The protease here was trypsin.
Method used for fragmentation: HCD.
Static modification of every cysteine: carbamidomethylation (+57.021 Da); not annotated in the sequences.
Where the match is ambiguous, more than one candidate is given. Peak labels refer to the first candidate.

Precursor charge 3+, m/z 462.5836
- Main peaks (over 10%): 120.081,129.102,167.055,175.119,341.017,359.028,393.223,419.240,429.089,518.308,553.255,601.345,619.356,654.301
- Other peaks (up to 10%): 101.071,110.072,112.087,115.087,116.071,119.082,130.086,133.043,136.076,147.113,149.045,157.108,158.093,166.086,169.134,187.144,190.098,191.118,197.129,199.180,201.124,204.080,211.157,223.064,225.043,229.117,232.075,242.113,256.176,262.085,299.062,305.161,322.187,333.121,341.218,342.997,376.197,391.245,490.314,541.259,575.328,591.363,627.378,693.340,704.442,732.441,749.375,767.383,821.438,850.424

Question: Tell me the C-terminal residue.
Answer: Arginine, symbol R.

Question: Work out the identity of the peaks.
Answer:
112.087: imm(R-NH3)
120.081: b2-NH3 2+
133.043: imm(C(cam))
136.076: imm(Y)
157.108: y1-H2O
158.093: y1-NH3
175.119: y1
256.176: b2
305.161: y2-NH3
322.187: y2
333.121: internal-TCA
376.197: y3-NH3
391.245: a3
393.223: y3
419.240: b3
490.314: a4
518.308: b4
553.255: y4
591.363: a5
601.345: b5-H2O
619.356: b5
654.301: y5
704.442: a6
732.441: b6
749.375: y6-H2O
767.383: y6
850.424: y7-H2O

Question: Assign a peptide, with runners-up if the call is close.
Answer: RVYVTLTCAFR
Est. probability: 99%

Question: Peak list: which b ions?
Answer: b2, b3, b4, b5 and b6.

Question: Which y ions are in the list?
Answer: y1, y2, y3, y4, y5 and y6.

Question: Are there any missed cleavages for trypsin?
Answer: 1, namely after R1.

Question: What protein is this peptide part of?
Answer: Beta-arrestin-1 (ARRB1, P49407), residues 52 to 62.